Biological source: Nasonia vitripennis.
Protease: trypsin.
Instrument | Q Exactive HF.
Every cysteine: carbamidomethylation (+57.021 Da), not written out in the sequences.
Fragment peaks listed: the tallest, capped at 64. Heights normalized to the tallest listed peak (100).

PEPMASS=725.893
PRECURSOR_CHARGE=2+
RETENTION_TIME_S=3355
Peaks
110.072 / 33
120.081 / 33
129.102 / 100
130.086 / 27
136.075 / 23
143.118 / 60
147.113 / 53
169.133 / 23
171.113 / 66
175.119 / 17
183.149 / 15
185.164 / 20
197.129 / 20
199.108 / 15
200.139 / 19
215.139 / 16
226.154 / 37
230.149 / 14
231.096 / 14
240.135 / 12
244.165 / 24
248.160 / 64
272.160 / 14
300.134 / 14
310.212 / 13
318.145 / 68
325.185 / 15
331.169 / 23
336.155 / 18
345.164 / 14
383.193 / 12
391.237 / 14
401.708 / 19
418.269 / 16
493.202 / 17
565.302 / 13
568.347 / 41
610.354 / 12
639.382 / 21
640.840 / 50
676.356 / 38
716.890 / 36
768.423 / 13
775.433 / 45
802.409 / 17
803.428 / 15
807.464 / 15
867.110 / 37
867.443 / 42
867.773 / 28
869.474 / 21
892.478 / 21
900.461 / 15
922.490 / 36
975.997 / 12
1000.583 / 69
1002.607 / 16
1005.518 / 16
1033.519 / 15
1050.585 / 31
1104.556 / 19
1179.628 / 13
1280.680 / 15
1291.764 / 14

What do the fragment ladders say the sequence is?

Since the precursor at m/z 725.893 has charge 2+, its neutral mass is 1449.771 Da.

Reading the y ions from the C-terminus, with water plus a proton (19.018) as the start:
y1 147.113: +128.095 = K
y2 248.160: +101.047 = T
y4 418.269: +170.109 = a gap (could be A + V, or G + L/I, in either order)
y? 807.464: +389.195 = a stretch that the mass alone does not identify
y? 922.490: +115.026 = D
y? 1050.585: +128.095 = K
y? 1179.628: +129.043 = E
y? 1280.680: +101.052 = T
Interval from the last y ion to the full peptide (MH+): 170.10 = a gap (could be A + V, or G + L/I, in either order)

Series: b; read from: N-terminus; start: a proton (1.007):
b2 171.113: +170.106 = a gap (could be A + V, or G + L/I, in either order)
b3 272.160: +101.047 = T
b? 1033.519: +761.359 = a stretch that the mass alone does not identify
b? 1104.556: +71.037 = A
Whole peptide (MH+, less water) minus the last b ion: 328.21 = a stretch that the mass alone does not identify

From b 1104.556, y 248.160 and the neutral mass: 99.07 = V

The steps fix <gap 170.106>TEKD<gap 389.195>AVTK, where a mass stands for residues that they leave open.

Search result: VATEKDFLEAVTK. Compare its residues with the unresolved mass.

VA accounts for the 170.106 gap (calc. 170.106).
FLE accounts for the 389.195 gap (calc. 389.195).
The peptide's calculated mass is 1449.772 Da.

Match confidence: 0.99
Assigned peaks: 120.081 = F immonium; 129.102 = y1-H2O; 130.086 = y1-NH3; 143.118 = a2; 147.113 = y1; 171.113 = b2; 230.149 = y2-H2O; 244.165 = a3; 248.160 = y2; 272.160 = b3; 383.193 = b4-H2O; 418.269 = y4; 640.840 = y11 2+; 676.356 = y12 2+; 716.890 = parent-H2O 2+; 807.464 = y7; 922.490 = y8; 1005.518 = a9; 1033.519 = b9; 1050.585 = y9; 1104.556 = b10; 1179.628 = y10; 1280.680 = y11
Likely interfering peptide: FSTLPKPISSPFK [z=2] - 336.155 = b3; 391.237 = y3; 565.302 = y5; 775.433 = y7; 1000.583 = y9